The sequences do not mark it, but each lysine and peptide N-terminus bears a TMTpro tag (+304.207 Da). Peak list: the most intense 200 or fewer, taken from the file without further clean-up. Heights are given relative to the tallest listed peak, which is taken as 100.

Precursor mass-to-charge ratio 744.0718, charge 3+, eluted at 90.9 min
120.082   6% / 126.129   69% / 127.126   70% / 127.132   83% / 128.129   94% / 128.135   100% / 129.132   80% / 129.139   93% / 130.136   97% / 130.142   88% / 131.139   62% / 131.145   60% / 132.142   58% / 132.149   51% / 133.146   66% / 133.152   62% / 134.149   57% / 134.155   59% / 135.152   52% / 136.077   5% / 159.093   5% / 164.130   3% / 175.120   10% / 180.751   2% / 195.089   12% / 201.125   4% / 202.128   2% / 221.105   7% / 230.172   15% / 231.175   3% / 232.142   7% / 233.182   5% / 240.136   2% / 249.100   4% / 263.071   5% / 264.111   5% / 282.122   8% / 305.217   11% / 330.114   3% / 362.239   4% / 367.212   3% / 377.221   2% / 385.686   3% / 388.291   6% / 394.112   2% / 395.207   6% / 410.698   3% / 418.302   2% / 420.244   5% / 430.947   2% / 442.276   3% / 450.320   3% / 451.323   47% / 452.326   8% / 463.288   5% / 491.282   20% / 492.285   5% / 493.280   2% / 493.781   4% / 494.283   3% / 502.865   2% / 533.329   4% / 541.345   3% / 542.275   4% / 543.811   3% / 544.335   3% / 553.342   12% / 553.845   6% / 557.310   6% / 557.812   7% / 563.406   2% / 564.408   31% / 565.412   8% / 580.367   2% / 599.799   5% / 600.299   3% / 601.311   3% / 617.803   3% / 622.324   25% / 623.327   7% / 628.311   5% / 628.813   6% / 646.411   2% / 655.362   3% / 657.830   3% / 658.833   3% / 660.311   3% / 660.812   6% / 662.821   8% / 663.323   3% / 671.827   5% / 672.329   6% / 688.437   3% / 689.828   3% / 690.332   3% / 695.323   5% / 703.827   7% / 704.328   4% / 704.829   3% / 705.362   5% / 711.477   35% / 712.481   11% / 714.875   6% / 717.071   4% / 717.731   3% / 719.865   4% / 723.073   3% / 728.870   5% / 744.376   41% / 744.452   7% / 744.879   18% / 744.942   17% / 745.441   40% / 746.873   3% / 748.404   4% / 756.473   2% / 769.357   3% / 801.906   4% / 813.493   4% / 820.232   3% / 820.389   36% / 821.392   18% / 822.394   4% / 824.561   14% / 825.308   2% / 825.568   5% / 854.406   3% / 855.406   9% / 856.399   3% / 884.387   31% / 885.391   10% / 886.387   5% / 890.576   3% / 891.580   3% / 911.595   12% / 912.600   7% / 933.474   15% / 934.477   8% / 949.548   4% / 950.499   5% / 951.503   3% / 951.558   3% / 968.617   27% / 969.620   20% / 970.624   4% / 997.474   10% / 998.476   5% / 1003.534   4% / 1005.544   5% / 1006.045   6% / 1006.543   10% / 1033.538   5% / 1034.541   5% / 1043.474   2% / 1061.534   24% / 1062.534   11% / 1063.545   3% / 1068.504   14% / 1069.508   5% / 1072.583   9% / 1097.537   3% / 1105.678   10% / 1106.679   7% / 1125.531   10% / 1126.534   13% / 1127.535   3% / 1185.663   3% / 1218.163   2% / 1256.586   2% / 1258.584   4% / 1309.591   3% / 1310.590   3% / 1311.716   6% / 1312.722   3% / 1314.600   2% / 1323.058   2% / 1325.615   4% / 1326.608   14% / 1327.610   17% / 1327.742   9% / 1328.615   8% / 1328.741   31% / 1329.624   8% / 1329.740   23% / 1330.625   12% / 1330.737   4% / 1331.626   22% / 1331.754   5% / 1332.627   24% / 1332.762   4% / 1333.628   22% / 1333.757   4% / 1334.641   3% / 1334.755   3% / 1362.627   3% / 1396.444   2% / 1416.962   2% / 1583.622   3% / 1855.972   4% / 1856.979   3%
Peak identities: y1 451.323, y2 564.408, y3 711.477, y4 824.561, y5 911.595, y6 968.617, y7 1105.678, y7^2+ 553.342, b1 362.239, b2 491.282, b3 622.324, b4 769.357, b5 884.387, b6 997.474, b7 1125.531, b9^2+ 660.311, b10^2+ 703.827, y7-H2O^2+ 544.335, b4-CH4SO 705.362, b5-CH4SO 820.389, b6-CH4SO 933.474, b7-CH4SO 1061.534, a2 463.288, a7 1097.537, int HGS-H2O 264.111, int HGS 282.122, int MM(ox)D 394.112, int HGSL 395.207, Imm-F 120.082, intact tag 305.217, reporter 126.129, reporter 127.126, reporter 127.132, reporter 128.129, reporter 128.135, reporter 129.132, reporter 129.139, reporter 130.136, reporter 130.142, reporter 131.139, reporter 131.145, reporter 132.142, reporter 132.149, reporter 133.146, reporter 133.152, reporter 134.149, reporter 134.155, reporter 135.152, y1 13C 452.326, b2 13C 492.285, y7^2+ 13C 553.845, y2 13C 565.412, b3 13C 623.327, b10^2+ 13C 704.328, b10^2+ 13C2 704.829, y3 13C 712.481, b5-CH4SO 13C 821.392, b5-CH4SO 13C2 822.394, y4 13C 825.568, b5 13C 885.391, b5 13C2 886.387, y5 13C 912.600, b6-CH4SO 13C 934.477, y6 13C 969.620, y6 13C2 970.624, b6 13C 998.476, b7-CH4SO 13C 1062.534, b7-CH4SO 13C2 1063.545, y7 13C 1106.679, b7 13C 1126.534, b7 13C2 1127.535
Plausible peptides:
1) GEMM(ox)DLQHGSLFLK (prob. 0.98)
Elemental formula: C86[13C]14H162N20[15N]4O28S2
Explained intensity: 71%
Bond coverage: 13 of 13
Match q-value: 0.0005
Source protein: L-lactate dehydrogenase A chain (Ldha, P06151)
Location: 60-73
Order not shown by the fragments: none

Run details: The material is from Mus musculus. Sample conditions: run type: fraction series; material: hippocampus; fraction: 6. Protease used: trypsin. Precursors were fragmented using HCD; instrument: Orbitrap Exploris 480.